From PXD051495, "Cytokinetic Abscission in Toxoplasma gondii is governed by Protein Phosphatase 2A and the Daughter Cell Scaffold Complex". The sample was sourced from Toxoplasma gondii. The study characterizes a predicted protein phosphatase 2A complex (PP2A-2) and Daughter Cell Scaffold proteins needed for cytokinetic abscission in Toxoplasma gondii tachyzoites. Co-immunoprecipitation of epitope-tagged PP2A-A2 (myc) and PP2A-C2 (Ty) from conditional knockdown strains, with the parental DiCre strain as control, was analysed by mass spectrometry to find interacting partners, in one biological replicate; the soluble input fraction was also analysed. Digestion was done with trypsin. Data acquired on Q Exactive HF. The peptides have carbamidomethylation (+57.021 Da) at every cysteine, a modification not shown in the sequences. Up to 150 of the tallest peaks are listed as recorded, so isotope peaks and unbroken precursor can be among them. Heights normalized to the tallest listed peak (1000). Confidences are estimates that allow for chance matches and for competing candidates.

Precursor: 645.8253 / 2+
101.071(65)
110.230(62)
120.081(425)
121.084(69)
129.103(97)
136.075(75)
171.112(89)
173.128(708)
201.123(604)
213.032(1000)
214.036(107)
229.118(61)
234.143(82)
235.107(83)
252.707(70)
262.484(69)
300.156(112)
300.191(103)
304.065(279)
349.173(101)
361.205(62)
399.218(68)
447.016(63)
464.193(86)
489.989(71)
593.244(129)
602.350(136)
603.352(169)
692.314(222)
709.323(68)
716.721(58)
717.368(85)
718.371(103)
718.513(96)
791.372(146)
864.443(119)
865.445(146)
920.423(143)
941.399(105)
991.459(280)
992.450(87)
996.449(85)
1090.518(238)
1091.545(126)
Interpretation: TVVAEVVEDDSK - 0.99
Theoretical neutral mass: 1289.6351 Da | Matched intensity: 45% | Protein: Transmembrane protein (TGME49_258870, S8F787) | Protein positions: 321-332 | Taxon: Toxoplasma gondii | Observed mass: 1289.636 Da
Fragment ions:
m/z 129.10: y1-H2O+
m/z 171.11: int. VA
m/z 173.13: a2+
m/z 201.12: b2+
m/z 229.12: int. EV
m/z 234.14: y2+
m/z 300.16: int. VAE
m/z 300.19: b3+
m/z 349.17: y3+
m/z 464.19: y4+
m/z 593.24: y5+
m/z 692.31: y6+
m/z 791.37: y7+
m/z 920.42: y8+
m/z 991.46: y9+
m/z 1090.52: y10+